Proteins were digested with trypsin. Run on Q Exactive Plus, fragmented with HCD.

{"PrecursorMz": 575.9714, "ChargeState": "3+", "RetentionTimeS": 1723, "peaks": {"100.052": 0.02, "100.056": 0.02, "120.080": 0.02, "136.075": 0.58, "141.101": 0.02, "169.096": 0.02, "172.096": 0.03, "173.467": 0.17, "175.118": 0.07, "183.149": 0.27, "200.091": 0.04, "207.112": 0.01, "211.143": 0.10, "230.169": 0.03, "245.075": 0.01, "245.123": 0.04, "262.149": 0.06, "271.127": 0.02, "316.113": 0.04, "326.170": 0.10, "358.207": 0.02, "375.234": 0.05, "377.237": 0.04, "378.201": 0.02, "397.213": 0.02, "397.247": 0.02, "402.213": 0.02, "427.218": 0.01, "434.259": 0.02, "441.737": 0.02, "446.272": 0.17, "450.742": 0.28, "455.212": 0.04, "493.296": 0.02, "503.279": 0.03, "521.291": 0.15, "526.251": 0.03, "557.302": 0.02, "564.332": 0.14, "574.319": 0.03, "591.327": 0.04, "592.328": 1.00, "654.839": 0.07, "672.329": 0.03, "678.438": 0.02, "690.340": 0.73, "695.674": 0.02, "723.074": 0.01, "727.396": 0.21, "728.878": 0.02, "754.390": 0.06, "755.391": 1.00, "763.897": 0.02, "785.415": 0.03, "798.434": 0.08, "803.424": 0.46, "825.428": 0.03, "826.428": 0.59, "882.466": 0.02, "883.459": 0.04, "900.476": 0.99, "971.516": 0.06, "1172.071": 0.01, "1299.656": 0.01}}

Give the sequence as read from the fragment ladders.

Converting the precursor at m/z 575.9714 (3+) to neutral mass gives 1724.892 Da.

The y series goes from the C-terminus, and its starting value is water plus a proton (19.018):
y1 175.118: +156.100 = R
y2 262.149: +87.031 = S
y3 375.234: +113.085 = L/I
y4 446.272: +71.038 = A
y6 690.340: +244.068 = a gap that could be D + E
y7 803.424: +113.084 = L/I
y8 900.476: +97.052 = P
y9 971.516: +71.040 = A
Remaining mass between the last y ion and MH+: 754.38 = an unresolved gap

b ladder, read from the N-terminal end, beginning with a proton (1.007):
b1 377.237: +376.230 = F with the terminal +229.16
b2 434.259: +57.022 = G
b3 521.291: +87.032 = S
b4 592.328: +71.037 = A
b5 755.391: +163.063 = Y
b6 826.428: +71.037 = A

Partial sequence: [TMT6plex]-FGSAYAPL[244.068]ALSR. Any L could be I.

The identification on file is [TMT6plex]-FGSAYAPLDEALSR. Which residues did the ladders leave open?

Gap 244.068 -> DE (244.070)
The peptide's calculated mass is 1724.894 Da.

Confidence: very strong, 99%
Assignments: y1 = 175.118; y2 = 262.149; y3 = 375.234; y4 = 446.272; y6 = 690.340; y7 = 803.424; y7++ = 402.213; y8 = 900.476; y8++ = 450.742; y9 = 971.516; b1 = 377.237; b2 = 434.259; b3 = 521.291; b4 = 592.328; b5 = 755.391; b6 = 826.428; y2-NH3 = 245.123; y3-NH3 = 358.207; y5-H2O = 557.302; y6-H2O = 672.329; y7-H2O = 785.415; y8-H2O = 882.466; y8-H2O++ = 441.737; b3-H2O = 503.279; b4-H2O = 574.319; a3 = 493.296; a4 = 564.332; a5 = 727.396; a6 = 798.434; internal AP-CO = 141.101; internal AP = 169.096; internal PL-CO = 183.149; internal PL = 211.143; internal DE = 245.075; internal DEA = 316.113; internal PLD = 326.170; internal PLDE = 455.212; internal PLDEA = 526.251; imm(F) = 120.080; imm(Y) = 136.075; tag ion = 230.169